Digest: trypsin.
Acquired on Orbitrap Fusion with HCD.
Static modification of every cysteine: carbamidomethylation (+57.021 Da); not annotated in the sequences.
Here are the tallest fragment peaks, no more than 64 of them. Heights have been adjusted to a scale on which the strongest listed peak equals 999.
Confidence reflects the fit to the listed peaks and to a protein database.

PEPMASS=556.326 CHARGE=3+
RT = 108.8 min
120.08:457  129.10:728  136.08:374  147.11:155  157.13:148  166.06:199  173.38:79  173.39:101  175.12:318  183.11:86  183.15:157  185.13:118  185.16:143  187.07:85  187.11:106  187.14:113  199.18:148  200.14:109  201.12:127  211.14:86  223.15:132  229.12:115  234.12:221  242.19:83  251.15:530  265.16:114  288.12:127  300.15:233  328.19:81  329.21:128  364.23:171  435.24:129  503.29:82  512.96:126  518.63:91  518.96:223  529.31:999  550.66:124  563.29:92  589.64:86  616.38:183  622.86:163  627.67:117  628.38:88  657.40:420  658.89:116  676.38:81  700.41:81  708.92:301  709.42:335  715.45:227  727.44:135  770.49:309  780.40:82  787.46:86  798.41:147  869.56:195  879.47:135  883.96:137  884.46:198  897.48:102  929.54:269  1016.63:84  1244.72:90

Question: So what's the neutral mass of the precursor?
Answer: 1665.956 Da, i.e. (m/z − 1.00728) × 3.

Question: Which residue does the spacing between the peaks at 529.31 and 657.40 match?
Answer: Measured gap 128.09 versus residue mass 128.09: a match to lysine (K).

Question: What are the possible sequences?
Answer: LHTADLFVIKPSGLR (99%)

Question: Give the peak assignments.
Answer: 529.31 (y5); 251.15 (b2); 120.08 (imm. F); 657.40 (y6); 709.42 (y13 2+ isotope); 175.12 (y1); 770.49 (y7); 708.92 (y13 2+); 300.15 (int. ADL); 869.56 (y8); 798.41 (b7); 879.47 (b8-H2O); 223.15 (a2); 329.21 (y6 2+); 201.12 (int. DL-CO); 288.12 (int. TAD); 550.66 (p-NH3 3+); 229.12 (int. DL); 265.16 (y5 2+); 897.48 (b8); 518.63 (y14 3+); 187.07 (int. AD); 1016.63 (y9); 242.19 (int. IK); 780.40 (b7-H2O); 700.41 (y13-NH3 2+)